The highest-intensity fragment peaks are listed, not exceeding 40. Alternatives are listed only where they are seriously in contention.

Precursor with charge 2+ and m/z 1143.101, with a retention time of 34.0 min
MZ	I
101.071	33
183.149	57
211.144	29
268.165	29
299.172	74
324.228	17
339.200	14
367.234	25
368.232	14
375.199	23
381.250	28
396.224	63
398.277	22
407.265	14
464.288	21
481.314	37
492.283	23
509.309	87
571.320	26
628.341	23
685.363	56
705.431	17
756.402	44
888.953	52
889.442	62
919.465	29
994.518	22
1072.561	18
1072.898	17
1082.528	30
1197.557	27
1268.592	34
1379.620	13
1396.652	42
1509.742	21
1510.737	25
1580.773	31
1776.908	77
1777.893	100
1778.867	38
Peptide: LGQPIPVAIQADYYAGGPVNGGK (firm, 99%)
PTMs: none; Calculated monoisotopic mass: 2284.1852 Da; Matched intensity: 75%; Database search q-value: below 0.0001; Protein: Alpha-2-macroglobulin domain protein (Amuc_1565, B2ULJ9); Protein positions: 812-834; Species: Akkermansia muciniphila
Labelled peaks: y4 at 375.199 | y6 at 571.320 | y7 at 628.341 | y8 at 685.363 | y9 at 756.402 | y10 at 919.465 | y11 at 1082.528 | y12 at 1197.557 | y13 at 1268.592 | y14 at 1396.652 | y15 at 1509.742 | y16 at 1580.773 | y18 at 1776.908 | y18²⁺ at 888.953 | b3 at 299.172 | b4 at 396.224 | b5 at 509.309 | b7 at 705.431 | y14-NH3 at 1379.620 | b5-NH3 at 492.283 | a4 at 368.232 | a5 at 481.314 | internal PI-CO at 183.149 | internal PI at 211.144 | internal PVA at 268.165 | internal IPVA at 381.250 | internal PIPV at 407.265 | Imm-Q at 101.071 | y15 isotope at 1510.737

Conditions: The sample is from Akkermansia muciniphila ATCC BAA-835. Experimental condition: strain: MucT (ATCC BAA-835); material: cells; medium: basal medium; treatment: vehicle control; time: 21 h. The proteins were cleaved with trypsin. Mass spectrometer Orbitrap Exploris 480, fragmentation HCD.